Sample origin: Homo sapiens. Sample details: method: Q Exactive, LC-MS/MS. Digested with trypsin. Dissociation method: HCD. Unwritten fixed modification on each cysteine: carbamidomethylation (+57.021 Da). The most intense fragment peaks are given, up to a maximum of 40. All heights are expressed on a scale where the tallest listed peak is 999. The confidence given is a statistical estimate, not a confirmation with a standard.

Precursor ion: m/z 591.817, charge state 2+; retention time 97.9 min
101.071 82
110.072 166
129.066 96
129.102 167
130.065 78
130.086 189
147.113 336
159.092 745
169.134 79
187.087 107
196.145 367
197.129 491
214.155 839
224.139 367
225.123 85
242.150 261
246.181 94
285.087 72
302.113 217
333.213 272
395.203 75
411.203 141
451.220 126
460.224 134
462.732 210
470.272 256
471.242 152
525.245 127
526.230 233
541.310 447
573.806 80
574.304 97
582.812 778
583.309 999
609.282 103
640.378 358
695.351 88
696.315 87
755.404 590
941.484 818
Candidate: QLWDVAHSVK
Confidence: secure
Modified residues: none | Monoisotopic mass: 1181.6193 Da | Cleavages seen: 8 of 9 | Protein: Glycogen [starch] synthase, liver (GYS2, P54840) | Protein positions: 388-397 | Residues the ladder does not order: Q1-L2
Ions assigned: parent-NH3 2+ (583.309); a2 (214.155); y8 (941.484); parent-H2O 2+ (582.812); imm(W) (159.092); y7 (755.404); y5 (541.310); b2-H2O (224.139); y6 (640.378); y1 (147.113); y3 (333.213); b2 (242.150); y4 (470.272); b4-NH3 (526.230); int WD (302.113); y8-NH3 2+ (462.732); y1-NH3 (130.086); y1-H2O (129.102); imm(H) (110.072); y8 2+ (471.242); b3-NH3 (411.203); b8-H2O 2+ (460.224); b4-H2O (525.245); y2 (246.181); b6-H2O (695.351); b2-NH3 (225.123); a1 (101.071); int VAHS (395.203)